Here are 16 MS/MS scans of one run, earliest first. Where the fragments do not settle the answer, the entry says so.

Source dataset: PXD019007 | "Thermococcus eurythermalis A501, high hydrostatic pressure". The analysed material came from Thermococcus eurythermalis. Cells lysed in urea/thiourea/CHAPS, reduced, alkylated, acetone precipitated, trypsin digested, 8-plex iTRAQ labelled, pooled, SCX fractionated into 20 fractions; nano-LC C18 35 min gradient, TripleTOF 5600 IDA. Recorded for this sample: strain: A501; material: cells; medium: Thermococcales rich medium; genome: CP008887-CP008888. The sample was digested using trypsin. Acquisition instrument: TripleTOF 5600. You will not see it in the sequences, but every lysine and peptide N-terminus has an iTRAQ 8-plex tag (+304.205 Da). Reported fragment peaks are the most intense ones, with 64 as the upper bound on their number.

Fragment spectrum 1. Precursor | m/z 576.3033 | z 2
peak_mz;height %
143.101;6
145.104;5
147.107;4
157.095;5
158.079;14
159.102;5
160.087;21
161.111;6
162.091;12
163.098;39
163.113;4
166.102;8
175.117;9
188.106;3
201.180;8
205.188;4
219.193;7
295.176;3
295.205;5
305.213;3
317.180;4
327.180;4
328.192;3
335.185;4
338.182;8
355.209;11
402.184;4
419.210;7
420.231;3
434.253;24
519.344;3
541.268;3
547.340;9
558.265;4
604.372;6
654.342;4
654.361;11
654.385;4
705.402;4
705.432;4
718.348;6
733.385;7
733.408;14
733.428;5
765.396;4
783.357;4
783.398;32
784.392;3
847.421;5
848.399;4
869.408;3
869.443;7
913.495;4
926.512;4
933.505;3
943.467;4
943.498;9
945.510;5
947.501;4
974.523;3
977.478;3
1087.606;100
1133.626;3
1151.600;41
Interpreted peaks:
175.117 → y1 +R
419.210 → y3 +PM(ox)
718.348 → y6 +IGE
434.253 → b1 +E
547.340 → b2 +I
604.372 → b3 +G
733.408 → b4 +E
977.478 → b6 +PM(ox)
355.209 → y3-CH4SO
402.184 → y3-NH3
541.268 → y5-CH4SO
913.495 → b6-CH4SO
519.344 → a2
705.402 → a4
1151.600 → precursor
305.213 → whole tag
Sequences that fit:
- EIGEPM(ox)R, strong, 90%
Calculated mass: 1150.5959 Da
Mass error: -3.4 ppm
Backbone bonds with an ion: 5 of 6
Protein match: Pyridoxal 5'-phosphate synthase subunit PdxS (pdxS, A0A097QR83)

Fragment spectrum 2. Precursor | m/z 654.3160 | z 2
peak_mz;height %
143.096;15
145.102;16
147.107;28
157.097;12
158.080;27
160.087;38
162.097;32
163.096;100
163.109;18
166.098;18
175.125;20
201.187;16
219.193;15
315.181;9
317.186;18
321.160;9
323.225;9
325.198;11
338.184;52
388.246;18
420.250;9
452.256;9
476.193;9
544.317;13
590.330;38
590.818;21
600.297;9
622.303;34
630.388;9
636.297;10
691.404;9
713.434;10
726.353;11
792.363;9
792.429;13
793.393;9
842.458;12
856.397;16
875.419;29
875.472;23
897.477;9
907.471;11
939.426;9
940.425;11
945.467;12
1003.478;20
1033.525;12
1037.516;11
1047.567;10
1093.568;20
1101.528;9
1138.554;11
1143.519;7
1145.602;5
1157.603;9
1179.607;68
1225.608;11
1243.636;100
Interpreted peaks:
338.184 → y2 +YR
856.397 → y6
452.256 → b1 +M(ox)
321.160 → y2-NH3
Sequences that fit:
- M(ox)LEM(ox)EYR, strong, 85%
Calculated mass: 1306.6204 Da
Mass error: -2.3 ppm
Backbone bonds with an ion: 2 of 6
Protein match: CBS domain-containing protein (TEU_04775, A0A097QT94)

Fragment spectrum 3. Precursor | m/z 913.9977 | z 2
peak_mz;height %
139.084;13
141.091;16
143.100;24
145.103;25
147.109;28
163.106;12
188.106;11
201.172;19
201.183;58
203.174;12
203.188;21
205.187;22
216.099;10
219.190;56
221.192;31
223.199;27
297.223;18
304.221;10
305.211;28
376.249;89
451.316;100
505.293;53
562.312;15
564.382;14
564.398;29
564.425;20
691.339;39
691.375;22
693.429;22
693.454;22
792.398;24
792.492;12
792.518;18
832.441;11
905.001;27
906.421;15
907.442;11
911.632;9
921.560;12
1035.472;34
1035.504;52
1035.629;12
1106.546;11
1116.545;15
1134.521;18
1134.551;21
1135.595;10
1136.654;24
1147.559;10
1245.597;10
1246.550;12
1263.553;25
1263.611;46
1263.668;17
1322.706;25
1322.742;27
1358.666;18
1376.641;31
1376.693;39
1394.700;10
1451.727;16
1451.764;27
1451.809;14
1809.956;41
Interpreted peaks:
451.316 → y1 +K
564.398 → y2 +I
693.454 → y3 +E
792.518 → y4 +V
921.560 → y5 +E
1136.654 → y7 +TN
1322.706 → y9 +GE
1451.764 → y10 +E
376.249 → b1 +A
505.293 → b2 +E
562.312 → b3 +G
792.398 → b5 +ET
1035.504 → b7 +NE
1134.551 → b8 +V
1263.611 → b9 +E
1376.693 → b10 +I
1116.545 → b8-H2O
1245.597 → b9-H2O
1246.550 → b9-NH3
1358.666 → b10-H2O
905.001 → precursor-H2O^2
216.099 → int. TN
Sequences that fit:
- AEGETNEVEIK, very strong, 99%
Calculated mass: 1825.9883 Da
Mass error: -4.1 ppm
Backbone bonds with an ion: 10 of 10
Protein match: DNA polymerase sliding clamp (pcn, A0A097QVI2)

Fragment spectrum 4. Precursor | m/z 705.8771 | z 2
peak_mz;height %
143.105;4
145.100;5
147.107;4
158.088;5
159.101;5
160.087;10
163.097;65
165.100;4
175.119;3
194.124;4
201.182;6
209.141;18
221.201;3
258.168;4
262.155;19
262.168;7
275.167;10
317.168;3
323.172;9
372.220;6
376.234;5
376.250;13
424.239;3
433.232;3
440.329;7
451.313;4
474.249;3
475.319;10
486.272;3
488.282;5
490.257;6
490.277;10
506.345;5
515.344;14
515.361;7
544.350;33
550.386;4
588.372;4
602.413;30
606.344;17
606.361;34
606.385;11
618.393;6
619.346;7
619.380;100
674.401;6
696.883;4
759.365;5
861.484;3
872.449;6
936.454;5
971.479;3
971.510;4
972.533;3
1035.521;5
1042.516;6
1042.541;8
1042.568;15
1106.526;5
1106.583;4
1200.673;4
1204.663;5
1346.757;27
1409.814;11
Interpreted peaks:
175.119 → y1 +R
936.454 → y8
1035.521 → y9 +V
376.250 → b1 +A
475.319 → b2 +V
861.484 → b6
759.365 → y7-CH4SO
872.449 → y8-CH4SO
971.510 → y9-CH4SO
972.533 → b7-H2O
696.883 → precursor-H2O^2
Sequences that fit:
- AVLSGEEM(ox)VR, strong, 90%
Calculated mass: 1409.7491 Da
Mass error: -6.7 ppm
Backbone bonds with an ion: 4 of 9
Protein match: RNA-binding protein (TEU_01525, A0A097QRL7)

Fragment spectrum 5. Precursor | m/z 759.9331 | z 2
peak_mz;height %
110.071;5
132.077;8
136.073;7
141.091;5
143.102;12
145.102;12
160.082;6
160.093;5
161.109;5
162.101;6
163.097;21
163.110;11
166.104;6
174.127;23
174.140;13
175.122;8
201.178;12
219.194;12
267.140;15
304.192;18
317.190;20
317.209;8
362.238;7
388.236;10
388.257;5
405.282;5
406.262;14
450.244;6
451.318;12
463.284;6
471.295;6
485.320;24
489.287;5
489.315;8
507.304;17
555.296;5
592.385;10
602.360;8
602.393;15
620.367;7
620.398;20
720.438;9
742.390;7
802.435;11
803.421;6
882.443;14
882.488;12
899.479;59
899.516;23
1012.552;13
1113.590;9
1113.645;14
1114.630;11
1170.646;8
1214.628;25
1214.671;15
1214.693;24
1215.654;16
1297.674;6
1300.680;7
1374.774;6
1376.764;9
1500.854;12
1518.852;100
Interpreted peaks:
175.122 → y1 +R
802.435 → y8
899.479 → y9 +P
450.244 → y9^2
1012.552 → y10 +L
1113.590 → y11 +T
406.262 → b1 +T
507.304 → b2 +T
620.398 → b3 +L
882.443 → y9-NH3
602.393 → b3-H2O
Sequences that fit:
- TTLPPTGAGLMR, strong, 90%
Calculated mass: 1517.8543 Da
Mass error: -1.7 ppm
Backbone bonds with an ion: 5 of 11
Protein match: Preprotein translocase subunit SecG (secG, A0A097QT19)

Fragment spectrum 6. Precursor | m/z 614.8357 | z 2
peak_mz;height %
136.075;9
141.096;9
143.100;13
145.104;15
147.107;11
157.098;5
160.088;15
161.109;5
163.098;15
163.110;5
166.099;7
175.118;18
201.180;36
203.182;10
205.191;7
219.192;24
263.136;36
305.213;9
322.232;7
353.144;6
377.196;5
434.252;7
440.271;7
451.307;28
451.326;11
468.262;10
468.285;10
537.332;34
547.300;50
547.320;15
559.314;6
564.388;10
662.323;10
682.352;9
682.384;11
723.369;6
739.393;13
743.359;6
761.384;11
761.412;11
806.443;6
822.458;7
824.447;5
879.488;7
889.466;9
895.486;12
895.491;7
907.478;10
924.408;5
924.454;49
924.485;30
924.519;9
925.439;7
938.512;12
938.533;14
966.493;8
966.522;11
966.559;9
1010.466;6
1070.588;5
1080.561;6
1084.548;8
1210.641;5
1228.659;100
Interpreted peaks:
175.118 → y1 +R
377.196 → y3 +MA
547.300 → y5 +GI
662.323 → y6 +D
761.384 → y7 +V
468.285 → b1 +Y
682.384 → b3 +VD
739.393 → b4 +G
1228.659 → precursor
136.075 → imm. Y
305.213 → whole tag
Sequences that fit:
- YVDGIMAR, very strong, 99%
Calculated mass: 1227.6588 Da
Mass error: -1.6 ppm
Backbone bonds with an ion: 6 of 7
Protein match: Ornithine carbamoyltransferase (TEU_07075, A0A097QUI5)

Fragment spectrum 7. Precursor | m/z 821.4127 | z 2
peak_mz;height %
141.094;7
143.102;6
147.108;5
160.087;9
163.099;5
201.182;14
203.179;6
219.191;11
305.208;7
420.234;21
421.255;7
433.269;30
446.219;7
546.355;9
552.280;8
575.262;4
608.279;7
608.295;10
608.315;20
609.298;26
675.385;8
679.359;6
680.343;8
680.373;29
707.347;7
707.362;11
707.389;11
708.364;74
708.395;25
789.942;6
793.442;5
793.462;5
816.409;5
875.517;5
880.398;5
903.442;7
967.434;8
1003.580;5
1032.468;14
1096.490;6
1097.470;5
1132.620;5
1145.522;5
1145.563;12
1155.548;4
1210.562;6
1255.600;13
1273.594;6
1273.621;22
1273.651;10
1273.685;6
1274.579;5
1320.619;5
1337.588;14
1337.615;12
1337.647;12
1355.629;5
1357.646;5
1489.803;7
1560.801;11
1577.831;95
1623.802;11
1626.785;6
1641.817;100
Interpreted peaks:
880.398 → y7
967.434 → y8 +S
1096.490 → y9 +E
433.269 → b1 +Q
546.355 → b2 +I
675.385 → b3 +E
875.517 → b5 +SI
1003.580 → b6 +Q
1132.620 → b7 +E
446.219 → y4-CH4SO
575.262 → y5-CH4SO
816.409 → y7-CH4SO
1145.563 → y10-CH4SO
1641.817 → precursor
Sequences that fit:
- QIESIQEMM(ox)GR, weak, 50%
- QIESIQEM(ox)MGR, weak, 40%

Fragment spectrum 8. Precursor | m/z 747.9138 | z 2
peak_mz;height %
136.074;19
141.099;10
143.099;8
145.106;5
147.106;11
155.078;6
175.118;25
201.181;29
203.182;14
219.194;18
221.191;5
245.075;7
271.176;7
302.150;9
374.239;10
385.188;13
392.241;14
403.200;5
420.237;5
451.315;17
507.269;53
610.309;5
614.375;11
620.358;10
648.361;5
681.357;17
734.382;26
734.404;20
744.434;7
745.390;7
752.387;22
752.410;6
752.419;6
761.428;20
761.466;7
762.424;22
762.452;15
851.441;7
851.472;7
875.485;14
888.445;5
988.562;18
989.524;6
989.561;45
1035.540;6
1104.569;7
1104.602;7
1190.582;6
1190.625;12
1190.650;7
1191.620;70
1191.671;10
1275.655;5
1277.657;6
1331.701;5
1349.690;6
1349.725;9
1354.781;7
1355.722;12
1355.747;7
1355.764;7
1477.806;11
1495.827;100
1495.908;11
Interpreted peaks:
175.118 → y1 +R
761.428 → y7
875.485 → y8 +N
988.562 → y9 +L
392.241 → b1 +S
507.269 → b2 +D
620.358 → b3 +L
734.404 → b4 +N
1035.540 → b7 +PGF
271.176 → y2-NH3
1190.582 → b9-NH3
302.150 → int. PGF
403.200 → int. PGFT
Sequences that fit:
- SDLNPGFTALR, very strong, 99%
Calculated mass: 1493.8145 Da
Mass error: -1.0 ppm
Backbone bonds with an ion: 6 of 10
Protein match: ATPase (TEU_10140, A0A097QW06)

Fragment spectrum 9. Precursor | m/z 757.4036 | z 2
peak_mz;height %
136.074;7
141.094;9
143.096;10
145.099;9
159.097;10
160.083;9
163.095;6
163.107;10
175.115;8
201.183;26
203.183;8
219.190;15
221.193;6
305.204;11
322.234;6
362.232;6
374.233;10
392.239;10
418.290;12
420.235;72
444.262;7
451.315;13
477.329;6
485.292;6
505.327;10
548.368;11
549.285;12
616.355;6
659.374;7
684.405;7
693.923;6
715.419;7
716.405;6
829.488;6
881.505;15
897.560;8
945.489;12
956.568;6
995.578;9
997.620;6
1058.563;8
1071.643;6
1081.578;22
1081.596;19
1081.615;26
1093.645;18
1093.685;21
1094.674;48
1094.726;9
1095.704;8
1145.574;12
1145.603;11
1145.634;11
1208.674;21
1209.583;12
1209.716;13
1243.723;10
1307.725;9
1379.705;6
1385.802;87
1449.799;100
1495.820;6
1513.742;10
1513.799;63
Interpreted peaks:
549.285 → y5
392.239 → b1 +S
505.327 → b2 +L
1058.563 → y10-CH4SO
477.329 → a2
548.368 → a3
1513.799 → precursor
Sequences that fit:
- SLAM(ox)LEGLGM(ox)R, strong, 90%
Calculated mass: 1512.7947 Da
Mass error: -1.3 ppm
Backbone bonds with an ion: 3 of 10
Protein match: Squalene cyclase C-terminal domain-containing protein (TEU_04005, A0A097QSY1)

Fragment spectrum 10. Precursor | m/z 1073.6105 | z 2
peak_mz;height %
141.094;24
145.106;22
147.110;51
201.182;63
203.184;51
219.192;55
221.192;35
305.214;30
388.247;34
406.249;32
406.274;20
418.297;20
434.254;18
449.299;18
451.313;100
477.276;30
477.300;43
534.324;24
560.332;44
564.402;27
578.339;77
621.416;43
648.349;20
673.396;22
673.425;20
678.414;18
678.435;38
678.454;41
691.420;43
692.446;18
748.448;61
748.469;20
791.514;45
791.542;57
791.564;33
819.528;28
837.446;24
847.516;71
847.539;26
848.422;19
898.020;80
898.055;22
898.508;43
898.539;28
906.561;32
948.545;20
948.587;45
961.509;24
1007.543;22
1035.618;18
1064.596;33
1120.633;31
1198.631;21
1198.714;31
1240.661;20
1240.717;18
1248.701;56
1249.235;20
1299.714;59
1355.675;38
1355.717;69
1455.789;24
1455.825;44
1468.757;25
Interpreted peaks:
451.313 → y1 +K
564.402 → y2 +L
621.416 → y3 +G
678.454 → y4 +G
791.542 → y5 +I
906.561 → y6 +D
1035.618 → y7 +E
1299.714 → y9 +TY
1455.789 → y11 +GV
477.300 → b2 +TA
578.339 → b3 +T
691.420 → b4 +L
748.448 → b5 +G
847.516 → b6 +V
1240.661 → b9 +TYE
1355.717 → b10 +D
1468.757 → b11 +I
560.332 → b3-H2O
673.425 → b4-H2O
449.299 → a2
1064.596 → precursor-H2O^2
305.214 → whole tag
Sequences that fit:
- TATLGVTYEDIGGLK, very strong, 99%
Calculated mass: 2145.2143 Da
Mass error: -3.6 ppm
Backbone bonds with an ion: 12 of 14
Protein match: ATPase AAA (TEU_11275, A0A097QWM7)

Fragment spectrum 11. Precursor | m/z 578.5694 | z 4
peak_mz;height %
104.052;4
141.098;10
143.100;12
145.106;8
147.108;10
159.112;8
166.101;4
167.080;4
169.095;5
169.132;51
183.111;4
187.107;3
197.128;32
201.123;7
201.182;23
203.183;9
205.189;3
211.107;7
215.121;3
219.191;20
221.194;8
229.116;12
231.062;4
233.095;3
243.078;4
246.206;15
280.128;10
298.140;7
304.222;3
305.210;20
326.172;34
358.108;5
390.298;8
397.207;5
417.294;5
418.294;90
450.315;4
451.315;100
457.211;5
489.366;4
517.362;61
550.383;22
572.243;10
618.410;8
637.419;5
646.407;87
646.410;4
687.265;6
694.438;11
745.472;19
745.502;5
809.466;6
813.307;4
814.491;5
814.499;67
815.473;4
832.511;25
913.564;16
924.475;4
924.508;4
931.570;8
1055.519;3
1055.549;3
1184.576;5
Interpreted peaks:
451.315 → y1 +K
550.383 → y2 +V
637.419 → y3 +S
694.438 → y4 +G
809.466 → y5 +D
924.508 → y6 +D
1055.549 → y7 +M
1184.576 → y8 +E
418.294 → b1 +I
517.362 → b2 +V
646.407 → b3 +E
745.472 → b4 +V
832.511 → b5 +S
931.570 → b6 +V
814.499 → b5-H2O
913.564 → b6-H2O
390.298 → a1
489.366 → a2
618.410 → a3
159.112 → int. VS-CO
169.095 → int. VS-H2O
169.132 → int. VP-CO
187.107 → int. VS
197.128 → int. VP
201.123 → int. VE-CO
211.107 → int. VE-H2O
229.116 → int. VE
231.062 → int. DD
326.172 → int. PVE
457.211 → int. PVEM
687.265 → int. PVEMDD
104.052 → imm. M
305.210 → whole tag
Sequences that fit:
- IVEVSVPVEMDDGSVK, very strong, 99%
Calculated mass: 2310.2602 Da
Mass error: -5.1 ppm
Backbone bonds with an ion: 14 of 15
Protein match: Glutamate dehydrogenase (TEU_05665, A0A097QTR2)

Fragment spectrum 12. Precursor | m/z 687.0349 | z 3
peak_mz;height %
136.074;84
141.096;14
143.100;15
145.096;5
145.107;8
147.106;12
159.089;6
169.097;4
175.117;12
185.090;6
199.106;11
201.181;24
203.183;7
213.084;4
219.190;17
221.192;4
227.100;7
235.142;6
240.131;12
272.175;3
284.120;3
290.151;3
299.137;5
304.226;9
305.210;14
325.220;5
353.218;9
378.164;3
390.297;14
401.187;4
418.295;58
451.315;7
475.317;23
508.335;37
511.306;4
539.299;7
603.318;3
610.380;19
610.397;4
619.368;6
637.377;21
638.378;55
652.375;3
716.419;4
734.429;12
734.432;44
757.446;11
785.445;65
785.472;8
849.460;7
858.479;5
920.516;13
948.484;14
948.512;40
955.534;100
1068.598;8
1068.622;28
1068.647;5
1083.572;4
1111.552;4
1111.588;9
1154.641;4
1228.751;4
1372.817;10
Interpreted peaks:
451.315 → y1 +K
508.335 → y2 +G
637.377 → y3 +E
734.432 → y4 +P
849.460 → y5 +D
418.295 → b1 +L
475.317 → b2 +G
638.378 → b3 +Y
785.445 → b4 +F
948.512 → b5 +Y
1111.588 → b6 +Y
619.368 → y3-H2O
716.419 → y4-H2O
390.297 → a1
610.380 → a3
757.446 → a4
920.516 → a5
1083.572 → a6
185.090 → int. DP-CO
199.106 → int. PE-CO
213.084 → int. DP
227.100 → int. PE
284.120 → int. PEG
378.164 → int. YVD
136.074 → imm. Y
305.210 → whole tag
Sequences that fit:
- LGYFYYVDPEGK, very strong, 99%
Calculated mass: 2058.0924 Da
Mass error: -4.6 ppm
Backbone bonds with an ion: 11 of 11
Protein match: Alanine aminotransferase (TEU_06515, A0A097QU77)

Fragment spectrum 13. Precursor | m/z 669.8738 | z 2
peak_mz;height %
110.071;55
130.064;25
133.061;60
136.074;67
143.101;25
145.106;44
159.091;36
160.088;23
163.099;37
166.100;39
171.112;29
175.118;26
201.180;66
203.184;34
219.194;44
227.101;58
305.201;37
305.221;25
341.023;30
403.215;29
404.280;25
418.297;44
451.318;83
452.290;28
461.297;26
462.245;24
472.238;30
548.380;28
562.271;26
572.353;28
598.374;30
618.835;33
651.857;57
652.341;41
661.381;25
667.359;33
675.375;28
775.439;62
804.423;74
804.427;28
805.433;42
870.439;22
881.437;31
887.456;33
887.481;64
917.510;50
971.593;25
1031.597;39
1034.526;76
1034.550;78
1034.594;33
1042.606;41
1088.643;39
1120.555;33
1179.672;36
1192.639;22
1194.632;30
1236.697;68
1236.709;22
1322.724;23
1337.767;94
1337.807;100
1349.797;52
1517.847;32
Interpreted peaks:
175.118 → y1 +R
572.353 → y5
887.481 → y7 +WE
452.290 → b1 +F
881.437 → b4 +WEN
870.439 → y7-NH3
159.091 → imm. W
Sequences that fit:
- FWENIIGR, strong, 90%
Calculated mass: 1337.7399 Da
Mass error: -5.1 ppm
Backbone bonds with an ion: 4 of 7
Protein match: Metal-dependent carboxypeptidase (TEU_02665, A0A097QS83)

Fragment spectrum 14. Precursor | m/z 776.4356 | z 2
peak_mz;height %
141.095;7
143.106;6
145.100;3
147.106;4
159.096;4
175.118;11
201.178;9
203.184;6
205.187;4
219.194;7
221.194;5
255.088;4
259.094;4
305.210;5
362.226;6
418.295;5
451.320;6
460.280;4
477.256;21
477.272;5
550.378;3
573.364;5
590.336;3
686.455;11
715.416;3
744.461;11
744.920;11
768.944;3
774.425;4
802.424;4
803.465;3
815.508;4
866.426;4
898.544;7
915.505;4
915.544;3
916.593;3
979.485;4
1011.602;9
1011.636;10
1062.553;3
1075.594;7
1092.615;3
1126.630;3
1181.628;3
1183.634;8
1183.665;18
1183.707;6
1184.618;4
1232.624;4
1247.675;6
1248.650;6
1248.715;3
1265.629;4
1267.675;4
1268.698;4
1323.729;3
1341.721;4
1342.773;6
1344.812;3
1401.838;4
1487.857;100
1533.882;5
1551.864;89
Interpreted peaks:
175.118 → y1 +R
460.280 → y4 +TAL
573.364 → y5 +I
686.455 → y6 +I
815.508 → y7 +E
1075.594 → y9 +LM(ox)
362.226 → b1 +G
477.256 → b2 +D
590.336 → b3 +L
866.426 → b5 +M(ox)E
979.485 → b6 +I
1126.630 → y10-CH4SO
915.505 → b6-CH4SO
1551.864 → precursor
305.210 → whole tag
Sequences that fit:
- GDLM(ox)EIITALR, strong, 90%
Calculated mass: 1550.8645 Da
Mass error: -5.0 ppm
Backbone bonds with an ion: 8 of 10
Protein match: Chemotaxis protein (TEU_04940, A0A097QTE4)

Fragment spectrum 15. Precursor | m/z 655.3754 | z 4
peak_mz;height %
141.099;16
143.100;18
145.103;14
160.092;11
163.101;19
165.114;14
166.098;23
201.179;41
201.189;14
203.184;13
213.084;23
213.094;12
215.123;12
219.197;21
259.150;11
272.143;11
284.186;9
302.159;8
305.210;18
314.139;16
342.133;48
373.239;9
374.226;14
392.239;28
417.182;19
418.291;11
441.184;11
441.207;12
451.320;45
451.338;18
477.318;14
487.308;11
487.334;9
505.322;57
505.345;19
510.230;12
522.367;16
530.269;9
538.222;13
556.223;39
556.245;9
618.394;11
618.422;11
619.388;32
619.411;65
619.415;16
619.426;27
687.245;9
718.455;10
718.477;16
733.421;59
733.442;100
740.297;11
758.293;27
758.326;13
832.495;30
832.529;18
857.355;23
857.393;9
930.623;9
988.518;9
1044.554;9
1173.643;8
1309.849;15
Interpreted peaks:
451.320 → y1 +K
619.411 → y3 +PA
718.477 → y4 +V
930.623 → y6 +IV
392.239 → b1 +S
505.322 → b2 +I
618.422 → b3 +L
733.442 → b4 +D
832.495 → b5 +V
1173.643 → b8 +PDE
342.133 → int. PDE
417.182 → int. VDMA
556.223 → int. PDEVD
Sequences that fit:
- SILDVPDEVDMAVIVVPAK, very strong, 99%
Calculated mass: 2617.4862 Da
Mass error: -5.2 ppm
Backbone bonds with an ion: 10 of 18
Protein match: acetate--CoA ligase (ADP-forming) (TEU_10115, A0A097QW02)

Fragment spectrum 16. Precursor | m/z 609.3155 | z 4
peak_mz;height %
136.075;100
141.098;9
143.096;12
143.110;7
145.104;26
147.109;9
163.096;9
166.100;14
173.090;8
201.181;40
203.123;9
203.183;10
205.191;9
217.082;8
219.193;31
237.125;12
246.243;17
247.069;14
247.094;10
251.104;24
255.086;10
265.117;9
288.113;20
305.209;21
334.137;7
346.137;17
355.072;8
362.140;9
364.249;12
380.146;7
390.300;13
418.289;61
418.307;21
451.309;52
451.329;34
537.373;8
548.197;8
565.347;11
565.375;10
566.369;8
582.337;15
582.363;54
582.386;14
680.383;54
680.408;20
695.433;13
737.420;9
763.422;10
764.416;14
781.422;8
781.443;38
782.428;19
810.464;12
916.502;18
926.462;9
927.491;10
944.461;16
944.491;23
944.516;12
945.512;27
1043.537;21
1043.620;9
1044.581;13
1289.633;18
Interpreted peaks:
451.309 → y1 +K
582.363 → y2 +M
695.433 → y3 +I
810.464 → y4 +D
418.289 → b1 +L
565.375 → b2 +F
680.383 → b3 +D
781.443 → b4 +T
944.491 → b5 +Y
1289.633 → b8 +VMD
926.462 → y13-H2O^2
763.422 → b4-H2O
390.300 → a1
537.373 → a2
916.502 → a5
136.075 → imm. Y
305.209 → whole tag
Sequences that fit:
- LFDTYVMDYTADIMK, very strong, 99%
Calculated mass: 2433.2421 Da
Mass error: -3.8 ppm
Backbone bonds with an ion: 10 of 14
Protein match: S-layer protein (TEU_07190, A0A097QUH3)